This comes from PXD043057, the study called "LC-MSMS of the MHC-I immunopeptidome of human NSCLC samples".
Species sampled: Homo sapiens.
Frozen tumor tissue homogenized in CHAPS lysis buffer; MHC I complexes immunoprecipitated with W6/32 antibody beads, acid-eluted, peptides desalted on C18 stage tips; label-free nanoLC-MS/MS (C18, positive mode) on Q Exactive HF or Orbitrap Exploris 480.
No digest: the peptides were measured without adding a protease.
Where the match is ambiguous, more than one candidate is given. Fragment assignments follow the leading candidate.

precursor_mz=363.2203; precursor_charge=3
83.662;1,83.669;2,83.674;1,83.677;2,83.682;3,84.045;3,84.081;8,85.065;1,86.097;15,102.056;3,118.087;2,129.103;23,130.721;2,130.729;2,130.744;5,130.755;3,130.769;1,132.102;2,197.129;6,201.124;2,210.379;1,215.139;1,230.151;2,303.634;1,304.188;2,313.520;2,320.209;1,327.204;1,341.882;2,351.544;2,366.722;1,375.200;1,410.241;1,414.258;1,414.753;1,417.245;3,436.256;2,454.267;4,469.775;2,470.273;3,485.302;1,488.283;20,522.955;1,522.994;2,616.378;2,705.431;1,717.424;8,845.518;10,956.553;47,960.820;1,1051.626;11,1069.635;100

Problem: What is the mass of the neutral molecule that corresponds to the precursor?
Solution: The m/z less the proton mass (1.00728), all multiplied by 3, is 1086.639 Da.

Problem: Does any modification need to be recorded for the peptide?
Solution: No, there is none to report.

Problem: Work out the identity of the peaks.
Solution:
| m/z | ion |
|---|---|
| 132.102 | y1 |
| 417.245 | y3 |
| 488.283 | y4 |
| 616.378 | y5 |
| 717.424 | y6 |
| 845.518 | y7 |
| 414.258 | b7++ |
| 956.553 | b8 |
| 470.273 | y4-H2O |
| 414.753 | y7-NH3++ |
| 454.267 | b4-H2O |
| 327.204 | b6-H2O++ |
| 469.775 | b8-H2O++ |
| 102.056 | a1 |
| 215.139 | a2 |
| 84.045 | imm(E-H2O) |
| 84.081 | imm(K-NH3) |
| 86.097 | imm(L/I) |

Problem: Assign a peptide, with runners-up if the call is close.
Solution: ELKTKAREL
Estimated probability: 0.99

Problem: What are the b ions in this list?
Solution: b7 and b8.

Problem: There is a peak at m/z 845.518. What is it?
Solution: At m/z 845.518 the ion is y7, which denotes the last 7 residues (KTKAREL), charge 1+.

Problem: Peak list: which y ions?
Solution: y1, y3, y4, y5, y6 and y7.

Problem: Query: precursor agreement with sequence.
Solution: The calculated value is m/z 363.2205, and the resulting error is -0.6 ppm.